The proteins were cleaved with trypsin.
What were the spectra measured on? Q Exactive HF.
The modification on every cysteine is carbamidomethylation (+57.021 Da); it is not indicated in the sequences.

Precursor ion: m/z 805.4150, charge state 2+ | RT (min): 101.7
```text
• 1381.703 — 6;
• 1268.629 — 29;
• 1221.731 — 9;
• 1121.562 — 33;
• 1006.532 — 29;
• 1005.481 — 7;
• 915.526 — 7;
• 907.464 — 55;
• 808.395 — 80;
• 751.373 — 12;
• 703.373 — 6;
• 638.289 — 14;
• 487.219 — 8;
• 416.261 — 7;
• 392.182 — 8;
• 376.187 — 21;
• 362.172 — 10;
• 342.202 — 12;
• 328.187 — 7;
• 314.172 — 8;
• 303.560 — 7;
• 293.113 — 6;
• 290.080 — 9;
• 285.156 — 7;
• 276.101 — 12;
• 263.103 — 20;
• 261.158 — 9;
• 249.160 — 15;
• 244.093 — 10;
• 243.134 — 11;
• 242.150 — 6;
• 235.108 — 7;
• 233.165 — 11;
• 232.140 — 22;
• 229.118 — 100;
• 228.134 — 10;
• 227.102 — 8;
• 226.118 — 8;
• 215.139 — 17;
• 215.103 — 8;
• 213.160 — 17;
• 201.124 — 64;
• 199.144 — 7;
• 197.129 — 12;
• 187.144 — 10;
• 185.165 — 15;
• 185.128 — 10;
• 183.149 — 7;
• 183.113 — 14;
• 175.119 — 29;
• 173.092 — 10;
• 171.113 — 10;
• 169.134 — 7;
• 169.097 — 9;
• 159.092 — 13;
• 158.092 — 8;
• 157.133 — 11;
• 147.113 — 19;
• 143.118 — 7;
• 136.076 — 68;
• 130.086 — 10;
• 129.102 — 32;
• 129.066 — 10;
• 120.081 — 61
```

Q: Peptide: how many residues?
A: Residue count: 14.

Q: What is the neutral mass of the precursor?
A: Neutral mass: 1608.815 Da; formula: (m/z − 1.00728) × 2.

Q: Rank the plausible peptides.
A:
  VEIFDVVGLNYEGR, probability 0.99

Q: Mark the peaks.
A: 120.081: Imm-F, 136.076: Imm-Y, 143.118: int(GL-CO), 158.092: y1-NH3, 171.113: int(GL), 175.119: y1, 199.144: int(VV), 201.124: a2, 215.103: int(DV), 215.139: int(EI-CO), 228.134: int(LN), 229.118: b2, 232.140: y2, 233.165: int(IF-CO), 235.108: int(FD-CO), 243.134: int(EI), 261.158: int(IF), 263.103: int(FD), 285.156: int(GLN), 293.113: int(YE), 314.172: int(DVV), 342.202: b3, 362.172: int(FDV), 376.187: int(IFD), 638.289: y5, 703.373: b6, 751.373: y6, 808.395: y7, 907.464: y8, 1006.532: y9, 1121.562: y10, 1268.629: y11, 1381.703: y12